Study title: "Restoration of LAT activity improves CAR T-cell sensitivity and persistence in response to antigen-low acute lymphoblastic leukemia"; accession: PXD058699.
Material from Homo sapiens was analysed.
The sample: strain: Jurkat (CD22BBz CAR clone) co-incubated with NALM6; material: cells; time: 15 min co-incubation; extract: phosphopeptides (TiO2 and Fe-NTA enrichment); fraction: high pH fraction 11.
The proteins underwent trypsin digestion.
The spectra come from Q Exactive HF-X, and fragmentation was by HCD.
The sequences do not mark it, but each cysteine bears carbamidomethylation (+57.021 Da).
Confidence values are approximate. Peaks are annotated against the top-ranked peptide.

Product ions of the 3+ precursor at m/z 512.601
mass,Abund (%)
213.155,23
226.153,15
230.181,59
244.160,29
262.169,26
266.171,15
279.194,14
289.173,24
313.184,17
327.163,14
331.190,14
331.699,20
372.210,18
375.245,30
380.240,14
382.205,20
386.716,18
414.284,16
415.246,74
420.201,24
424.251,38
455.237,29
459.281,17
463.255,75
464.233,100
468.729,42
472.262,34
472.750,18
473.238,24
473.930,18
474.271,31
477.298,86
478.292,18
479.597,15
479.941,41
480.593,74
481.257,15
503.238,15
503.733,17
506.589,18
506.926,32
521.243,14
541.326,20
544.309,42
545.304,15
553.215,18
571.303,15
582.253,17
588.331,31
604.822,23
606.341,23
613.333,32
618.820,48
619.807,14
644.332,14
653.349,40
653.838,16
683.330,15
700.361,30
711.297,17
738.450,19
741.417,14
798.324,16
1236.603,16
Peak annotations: 213.16 = b2-NH3 | 230.18 = b2 | 262.17 = y2-NH3 | 279.19 = y2 | 327.16 = PTQ internal | 380.24 = y3 | 459.28 = y4-H2O | 477.30 = y4 | 479.94 = precursor-H3PO4^3 | 481.26 = b9-H3PO4^2 | 506.59 = precursor-H2O^3 | 506.93 = precursor-NH3^3 | 521.24 = b9-H2O^2 | 571.30 = b6-H3PO4 | 582.25 = b5 | 588.33 = y5-H2O | 604.82 = y11-H3PO4^2 | 606.34 = y5 | 644.33 = b12-H3PO4^2 | 653.35 = y12-H3PO4^2 | 700.36 = b7-H3PO4 | 738.45 = y6 | 798.32 = b7
Top hit: K[Label:2H(4)]PS[Phospho]NASEK[Label:2H(4)]EPTQK[Label:2H(4)] (probable); or K[Label:2H(4)]PSNAS[Phospho]EK[Label:2H(4)]EPTQK[Label:2H(4)] (outside chance)
Monoisotopic mass: 1534.7782 Da
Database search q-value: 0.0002
From protein: SAM and SH3 domain-containing protein 3 (SASH3, O75995)
Location: 5-17
Species: Homo sapiens
Residues whose order the peaks leave open: K1-P2, S3-A5, S6-E7, Q12-K13